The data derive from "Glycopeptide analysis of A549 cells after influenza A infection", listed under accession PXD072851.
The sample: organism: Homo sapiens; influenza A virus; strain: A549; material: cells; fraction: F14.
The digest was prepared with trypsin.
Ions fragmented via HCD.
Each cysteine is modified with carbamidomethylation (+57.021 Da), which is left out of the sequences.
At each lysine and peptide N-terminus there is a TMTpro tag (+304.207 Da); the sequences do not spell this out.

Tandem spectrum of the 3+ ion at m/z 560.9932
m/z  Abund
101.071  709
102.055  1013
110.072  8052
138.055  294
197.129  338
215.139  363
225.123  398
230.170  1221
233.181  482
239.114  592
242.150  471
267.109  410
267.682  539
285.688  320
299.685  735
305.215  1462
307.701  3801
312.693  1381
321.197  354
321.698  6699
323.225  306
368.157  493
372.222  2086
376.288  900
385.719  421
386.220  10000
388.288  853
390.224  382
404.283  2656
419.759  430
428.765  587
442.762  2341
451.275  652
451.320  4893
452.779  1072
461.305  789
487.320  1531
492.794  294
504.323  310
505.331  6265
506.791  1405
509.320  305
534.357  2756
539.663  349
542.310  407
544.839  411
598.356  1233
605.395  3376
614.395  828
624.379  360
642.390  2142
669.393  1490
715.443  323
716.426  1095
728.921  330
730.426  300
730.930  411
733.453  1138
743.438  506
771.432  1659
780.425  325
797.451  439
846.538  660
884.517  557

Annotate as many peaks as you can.
y1 (451.320), y2 (598.356), y2++ (299.685), y3 (669.393), y4 (797.451), b1 (404.283), b2 (505.331), b3 (642.390), b3++ (321.698), b4 (771.432), b4++ (386.220), b5 (884.517), b5++ (442.762), b6++ (506.791), b7++ (542.310), y2-CH4SO (534.357), y2-CH4SO++ (267.682), y3-CH4SO (605.395), y4-CH4SO (733.453), y4-NH3 (780.425), y5-CH4SO (846.538), b2-H2O (487.320), b3-H2O (624.379), b3-H2O++ (312.693), a1 (376.288), a3 (614.395), a4 (743.438), p-CH4SO+++ (539.663), internal TH (239.114), internal LQ (242.150), internal HE (267.109), internal THE (368.157), immonium Q (101.071), immonium E (102.055), immonium H (110.072), cleaved tag (305.215)

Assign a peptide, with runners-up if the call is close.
{"VTHELQAM(+15.99)K": "confident, 99%"}

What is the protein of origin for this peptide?
26S proteasome regulatory subunit 6A (PSMC3, P17980, Homo sapiens), residues 62 to 70.

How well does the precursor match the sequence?
From the calculated m/z, 560.9915, an error of +3.1 ppm follows.

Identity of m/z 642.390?
The ion b3 gives the peak at m/z 642.390; it corresponds to the first 3 residues (VTH), charge 1+.

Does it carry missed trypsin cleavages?
Missed cleavages: none.